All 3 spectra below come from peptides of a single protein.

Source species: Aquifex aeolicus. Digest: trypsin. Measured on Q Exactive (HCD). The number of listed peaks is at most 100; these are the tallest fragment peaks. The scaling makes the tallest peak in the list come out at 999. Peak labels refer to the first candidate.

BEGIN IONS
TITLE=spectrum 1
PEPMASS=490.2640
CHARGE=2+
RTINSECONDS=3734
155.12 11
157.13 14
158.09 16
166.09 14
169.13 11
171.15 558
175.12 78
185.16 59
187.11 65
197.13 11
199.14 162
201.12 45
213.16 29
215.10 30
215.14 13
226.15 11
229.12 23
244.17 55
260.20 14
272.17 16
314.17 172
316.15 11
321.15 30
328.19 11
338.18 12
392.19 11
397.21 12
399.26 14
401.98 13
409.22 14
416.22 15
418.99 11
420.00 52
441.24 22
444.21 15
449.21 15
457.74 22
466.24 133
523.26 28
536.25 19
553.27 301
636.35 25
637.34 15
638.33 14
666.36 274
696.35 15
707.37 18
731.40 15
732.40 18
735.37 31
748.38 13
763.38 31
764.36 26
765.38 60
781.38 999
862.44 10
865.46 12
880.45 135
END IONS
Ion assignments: y1-NH3 (158.09) | a2 (171.15) | y1 (175.12) | internal VD-CO (187.11) | b2 (199.14) | internal LS (201.12) | internal VD (215.10) | internal DL (229.12) | b3 (314.17) | internal DLS (316.15) | y2-NH3 (321.15) | internal VDL (328.19) | y2 (338.18) | y3-NH3 (392.19) | y3 (409.22) | y4-NH3 (449.21) | y4 (466.24) | y5-NH3 (536.25) | y5 (553.27) | y6 (666.36) | y7-H2O (763.38) | y7-NH3 (764.36) | y7 (781.38) | y8-H2O (862.44) | y8 (880.45)
Top hit: VVDLSGAYR
Confidence: 0.99
Next best: -

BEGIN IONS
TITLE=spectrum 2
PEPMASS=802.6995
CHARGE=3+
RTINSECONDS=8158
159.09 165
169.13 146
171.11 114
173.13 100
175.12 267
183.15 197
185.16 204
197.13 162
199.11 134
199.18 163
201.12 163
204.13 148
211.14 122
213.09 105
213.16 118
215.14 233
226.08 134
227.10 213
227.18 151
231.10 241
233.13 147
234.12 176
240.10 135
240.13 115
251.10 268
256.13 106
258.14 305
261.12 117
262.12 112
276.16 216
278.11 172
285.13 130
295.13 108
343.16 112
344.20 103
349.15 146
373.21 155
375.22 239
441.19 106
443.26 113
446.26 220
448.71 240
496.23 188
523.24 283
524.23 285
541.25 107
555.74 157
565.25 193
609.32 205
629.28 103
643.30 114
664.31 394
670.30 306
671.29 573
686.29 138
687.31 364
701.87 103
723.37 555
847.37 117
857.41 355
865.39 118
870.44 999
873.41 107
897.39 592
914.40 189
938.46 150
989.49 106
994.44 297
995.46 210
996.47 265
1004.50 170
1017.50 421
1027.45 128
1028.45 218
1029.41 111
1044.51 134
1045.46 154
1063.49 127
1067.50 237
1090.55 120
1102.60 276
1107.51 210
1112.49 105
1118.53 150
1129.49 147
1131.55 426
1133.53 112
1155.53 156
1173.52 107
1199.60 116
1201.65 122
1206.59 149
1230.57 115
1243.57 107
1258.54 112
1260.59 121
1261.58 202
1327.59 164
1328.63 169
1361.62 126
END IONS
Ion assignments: internal AV (171.11) | internal PE-CO (199.11) | internal TE-H2O (213.09) | internal PE (227.10) | internal TE (231.10) | internal NF-CO (234.12) | b2-NH3 (240.10) | y2-H2O (258.14) | internal NF (262.12) | y2 (276.16) | internal NY (278.11) | internal FH (285.13) | internal NYA (349.15) | y3 (375.22) | y4 (446.26) | b7-H2O++ (448.71) | b8++ (523.24) | b4-NH3 (524.23) | b4 (541.25) | b9-NH3++ (565.25) | y5 (609.32) | b10-H2O++ (629.28) | b5-H2O (670.30) | b5-NH3 (671.29) | b11-H2O++ (686.29) | y6 (723.37) | y7 (870.44) | b7-NH3 (897.39) | b7 (914.40) | y8 (1017.50) | b8-H2O (1027.45) | b8-NH3 (1028.45) | b8 (1045.46) | b9-NH3 (1129.49) | y9 (1131.55) | y10-NH3 (1243.57) | b10-NH3 (1258.54) | y10 (1260.59) | y11 (1361.62)
Top hit: QQFHFPEMTENFFNYAVEK
Confidence: 0.99
Next best: -

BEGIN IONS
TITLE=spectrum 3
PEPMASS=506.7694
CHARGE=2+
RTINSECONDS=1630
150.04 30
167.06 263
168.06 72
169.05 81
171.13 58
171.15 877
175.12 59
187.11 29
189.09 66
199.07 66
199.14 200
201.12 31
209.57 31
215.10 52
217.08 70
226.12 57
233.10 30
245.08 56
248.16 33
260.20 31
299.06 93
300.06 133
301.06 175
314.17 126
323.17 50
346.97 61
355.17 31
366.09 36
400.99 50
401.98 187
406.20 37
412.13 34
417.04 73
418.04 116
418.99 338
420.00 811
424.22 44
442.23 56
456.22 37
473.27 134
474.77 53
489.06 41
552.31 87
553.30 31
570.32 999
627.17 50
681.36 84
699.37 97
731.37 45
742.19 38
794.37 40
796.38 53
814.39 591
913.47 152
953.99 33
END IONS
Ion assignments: a2 (171.15) | internal VD-CO (187.11) | b2 (199.14) | internal VD (215.10) | internal DE-CO (217.08) | internal PQ (226.12) | internal DE (245.08) | y2 (248.16) | b3 (314.17) | internal PPQ (323.17) | internal PPQT (424.22) | y4 (473.27) | y5-H2O (552.31) | y5-NH3 (553.30) | y5 (570.32) | y6-H2O (681.36) | y6 (699.37) | y7-H2O (796.38) | y7 (814.39) | y8 (913.47)
Top hit: VVDEPPQTK
Confidence: 0.99
Next best: -

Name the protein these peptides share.
N-acetyl-gamma-glutamyl-phosphate reductase (argC, O67724).

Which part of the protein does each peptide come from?
VVDLSGAYR (96-104), QQFHFPEMTENFFNYAVEK (190-208), VVDEPPQTK (271-279).

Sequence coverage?
Coverage = 37/340 residues = 11%.